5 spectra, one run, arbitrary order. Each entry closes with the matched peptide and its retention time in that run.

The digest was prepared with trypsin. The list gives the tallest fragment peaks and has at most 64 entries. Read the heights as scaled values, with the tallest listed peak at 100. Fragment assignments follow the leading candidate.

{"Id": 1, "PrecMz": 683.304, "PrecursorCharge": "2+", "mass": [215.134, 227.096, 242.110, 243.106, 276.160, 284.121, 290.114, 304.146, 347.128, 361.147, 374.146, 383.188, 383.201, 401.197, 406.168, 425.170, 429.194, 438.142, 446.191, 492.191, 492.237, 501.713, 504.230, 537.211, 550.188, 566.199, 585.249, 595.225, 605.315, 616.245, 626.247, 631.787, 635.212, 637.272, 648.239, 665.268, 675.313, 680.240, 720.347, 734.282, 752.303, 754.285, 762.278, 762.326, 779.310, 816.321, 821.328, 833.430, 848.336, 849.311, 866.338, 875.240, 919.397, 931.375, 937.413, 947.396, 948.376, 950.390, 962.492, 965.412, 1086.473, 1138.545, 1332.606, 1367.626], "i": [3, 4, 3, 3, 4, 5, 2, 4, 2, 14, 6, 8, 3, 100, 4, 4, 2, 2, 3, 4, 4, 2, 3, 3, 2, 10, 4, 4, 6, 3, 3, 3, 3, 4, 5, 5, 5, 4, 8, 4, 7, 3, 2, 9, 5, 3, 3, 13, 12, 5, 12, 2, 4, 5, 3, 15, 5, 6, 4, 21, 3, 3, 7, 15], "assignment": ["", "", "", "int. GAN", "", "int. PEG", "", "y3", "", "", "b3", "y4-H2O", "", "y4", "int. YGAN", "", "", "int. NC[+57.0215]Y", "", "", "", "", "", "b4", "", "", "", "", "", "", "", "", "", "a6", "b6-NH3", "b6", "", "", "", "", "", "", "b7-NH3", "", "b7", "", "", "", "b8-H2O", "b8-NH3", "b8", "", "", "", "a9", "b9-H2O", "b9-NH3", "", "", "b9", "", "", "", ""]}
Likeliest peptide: VNC[+57.0215]YGANSVPEGV, 0.99
Eluted at 34.6 min

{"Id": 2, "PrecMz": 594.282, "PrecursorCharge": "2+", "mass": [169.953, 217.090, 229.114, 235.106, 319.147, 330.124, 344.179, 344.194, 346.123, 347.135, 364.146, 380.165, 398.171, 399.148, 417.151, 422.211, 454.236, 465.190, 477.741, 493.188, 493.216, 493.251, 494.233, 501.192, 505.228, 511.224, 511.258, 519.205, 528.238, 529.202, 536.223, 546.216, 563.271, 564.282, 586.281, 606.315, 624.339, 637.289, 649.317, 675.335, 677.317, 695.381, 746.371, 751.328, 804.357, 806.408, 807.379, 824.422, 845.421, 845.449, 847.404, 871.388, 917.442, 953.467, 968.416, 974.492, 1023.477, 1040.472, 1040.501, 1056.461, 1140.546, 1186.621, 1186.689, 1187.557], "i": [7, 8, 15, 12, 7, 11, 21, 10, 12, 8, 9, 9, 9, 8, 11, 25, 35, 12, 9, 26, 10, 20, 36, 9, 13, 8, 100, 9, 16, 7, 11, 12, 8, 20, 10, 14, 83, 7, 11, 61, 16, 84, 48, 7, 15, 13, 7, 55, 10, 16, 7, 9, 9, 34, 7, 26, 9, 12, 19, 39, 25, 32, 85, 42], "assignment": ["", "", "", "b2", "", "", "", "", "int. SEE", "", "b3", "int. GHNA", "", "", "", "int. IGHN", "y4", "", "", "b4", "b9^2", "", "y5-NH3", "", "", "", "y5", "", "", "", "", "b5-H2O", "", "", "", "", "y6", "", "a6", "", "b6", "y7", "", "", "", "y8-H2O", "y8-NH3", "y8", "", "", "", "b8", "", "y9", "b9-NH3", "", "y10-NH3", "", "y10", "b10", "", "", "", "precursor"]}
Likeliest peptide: FSEEAIGHNAL, 0.99
Eluted at 31.3 min

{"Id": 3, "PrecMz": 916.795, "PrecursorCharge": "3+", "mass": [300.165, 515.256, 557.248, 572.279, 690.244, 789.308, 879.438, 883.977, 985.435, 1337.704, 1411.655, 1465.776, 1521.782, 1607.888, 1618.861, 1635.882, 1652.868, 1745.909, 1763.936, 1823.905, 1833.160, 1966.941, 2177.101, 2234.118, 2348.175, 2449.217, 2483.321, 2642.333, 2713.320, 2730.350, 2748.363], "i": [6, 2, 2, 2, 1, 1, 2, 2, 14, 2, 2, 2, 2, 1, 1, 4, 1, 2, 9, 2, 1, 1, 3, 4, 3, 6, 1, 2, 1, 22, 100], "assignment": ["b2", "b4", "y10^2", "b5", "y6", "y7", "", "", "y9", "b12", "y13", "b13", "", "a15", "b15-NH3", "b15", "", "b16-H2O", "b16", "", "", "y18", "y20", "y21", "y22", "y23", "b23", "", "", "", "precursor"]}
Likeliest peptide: LWTNGPIADKLQQGLQPVVDHATC[+57.0215]S, 0.99
Eluted at 68.4 min

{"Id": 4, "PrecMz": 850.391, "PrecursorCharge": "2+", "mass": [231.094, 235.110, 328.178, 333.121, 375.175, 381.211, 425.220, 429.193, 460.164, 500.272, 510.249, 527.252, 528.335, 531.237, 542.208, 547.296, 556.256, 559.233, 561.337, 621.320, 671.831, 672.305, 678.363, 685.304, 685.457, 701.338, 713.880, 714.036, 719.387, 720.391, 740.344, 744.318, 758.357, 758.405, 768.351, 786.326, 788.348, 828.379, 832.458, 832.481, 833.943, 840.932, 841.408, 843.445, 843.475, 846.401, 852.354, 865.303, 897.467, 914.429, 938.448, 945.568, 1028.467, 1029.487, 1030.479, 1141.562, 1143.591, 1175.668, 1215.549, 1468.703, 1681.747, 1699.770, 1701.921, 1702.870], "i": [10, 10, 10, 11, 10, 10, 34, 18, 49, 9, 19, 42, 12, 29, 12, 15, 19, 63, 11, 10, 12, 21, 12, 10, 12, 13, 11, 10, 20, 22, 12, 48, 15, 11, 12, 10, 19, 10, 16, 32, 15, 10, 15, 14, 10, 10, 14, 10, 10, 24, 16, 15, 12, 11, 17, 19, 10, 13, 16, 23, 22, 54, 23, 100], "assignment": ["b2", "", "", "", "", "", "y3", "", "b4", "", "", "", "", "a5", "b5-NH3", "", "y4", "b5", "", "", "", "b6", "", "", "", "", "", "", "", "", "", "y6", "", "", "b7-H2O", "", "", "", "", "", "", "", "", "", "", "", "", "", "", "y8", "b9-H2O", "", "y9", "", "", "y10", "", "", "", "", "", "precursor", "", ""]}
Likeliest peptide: TENDVLNGLGMMFMK, 0.99
Eluted at 82.7 min

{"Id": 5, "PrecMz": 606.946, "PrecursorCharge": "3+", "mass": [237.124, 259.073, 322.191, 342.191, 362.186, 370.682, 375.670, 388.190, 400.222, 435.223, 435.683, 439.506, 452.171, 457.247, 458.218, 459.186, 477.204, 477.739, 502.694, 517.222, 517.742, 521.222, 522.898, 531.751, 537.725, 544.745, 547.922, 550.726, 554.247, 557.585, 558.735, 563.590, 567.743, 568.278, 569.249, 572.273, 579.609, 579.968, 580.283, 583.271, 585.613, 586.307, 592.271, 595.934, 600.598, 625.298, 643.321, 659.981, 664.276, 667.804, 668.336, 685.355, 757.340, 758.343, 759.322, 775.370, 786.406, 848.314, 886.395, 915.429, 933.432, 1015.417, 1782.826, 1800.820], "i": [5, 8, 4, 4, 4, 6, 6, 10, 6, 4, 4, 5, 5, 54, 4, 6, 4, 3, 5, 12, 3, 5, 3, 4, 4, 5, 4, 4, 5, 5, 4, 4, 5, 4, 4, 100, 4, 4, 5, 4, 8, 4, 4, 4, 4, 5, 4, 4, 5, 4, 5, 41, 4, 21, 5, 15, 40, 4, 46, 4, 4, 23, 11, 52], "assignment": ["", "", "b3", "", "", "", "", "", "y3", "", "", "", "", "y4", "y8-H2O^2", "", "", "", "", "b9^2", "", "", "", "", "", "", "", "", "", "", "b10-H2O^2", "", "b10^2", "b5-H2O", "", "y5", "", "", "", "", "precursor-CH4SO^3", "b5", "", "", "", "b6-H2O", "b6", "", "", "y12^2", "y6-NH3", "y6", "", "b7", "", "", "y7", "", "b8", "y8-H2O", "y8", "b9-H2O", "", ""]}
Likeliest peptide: IHAYTGDQM[+15.9949]TLDGPQR, 0.99
Eluted at 15.7 min